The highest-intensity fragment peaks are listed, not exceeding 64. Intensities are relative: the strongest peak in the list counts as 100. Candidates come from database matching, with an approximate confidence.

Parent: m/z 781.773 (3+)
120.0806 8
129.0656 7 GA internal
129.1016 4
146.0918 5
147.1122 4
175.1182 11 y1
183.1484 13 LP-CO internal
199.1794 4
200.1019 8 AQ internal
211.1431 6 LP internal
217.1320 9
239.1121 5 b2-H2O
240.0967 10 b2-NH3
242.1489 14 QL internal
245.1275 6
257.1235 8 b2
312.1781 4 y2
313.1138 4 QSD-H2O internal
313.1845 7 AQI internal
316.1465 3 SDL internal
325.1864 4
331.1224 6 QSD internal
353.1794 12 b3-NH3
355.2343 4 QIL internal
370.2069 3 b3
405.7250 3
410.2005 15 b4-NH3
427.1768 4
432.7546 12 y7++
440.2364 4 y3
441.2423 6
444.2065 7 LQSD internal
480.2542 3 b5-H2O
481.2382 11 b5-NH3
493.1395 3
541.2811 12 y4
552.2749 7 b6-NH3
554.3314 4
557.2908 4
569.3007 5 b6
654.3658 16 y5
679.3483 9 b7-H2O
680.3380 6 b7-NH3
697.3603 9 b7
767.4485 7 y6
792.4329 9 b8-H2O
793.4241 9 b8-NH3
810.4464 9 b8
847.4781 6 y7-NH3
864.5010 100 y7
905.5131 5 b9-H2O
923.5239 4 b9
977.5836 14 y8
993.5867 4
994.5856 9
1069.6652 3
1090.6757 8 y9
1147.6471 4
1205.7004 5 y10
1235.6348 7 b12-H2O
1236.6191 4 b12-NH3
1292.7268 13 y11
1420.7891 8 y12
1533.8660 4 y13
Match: QQLGAAQILQSDLLPILTQHR
Match probability: 99%
Other possibilities: -
Chemical formula: C103H175N31O31; Bond coverage: 17 of 20; Source protein: Protein timeless homolog (Timeless, Q9R1X4); Position in protein: 53-73; Taxon: Mus musculus; Observed mass: 2342.297 Da

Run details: The biological source of the sample is Mus musculus. Proteolysis: trypsin. Spectra were acquired by HCD fragmentation; the instrument was Q Exactive HF.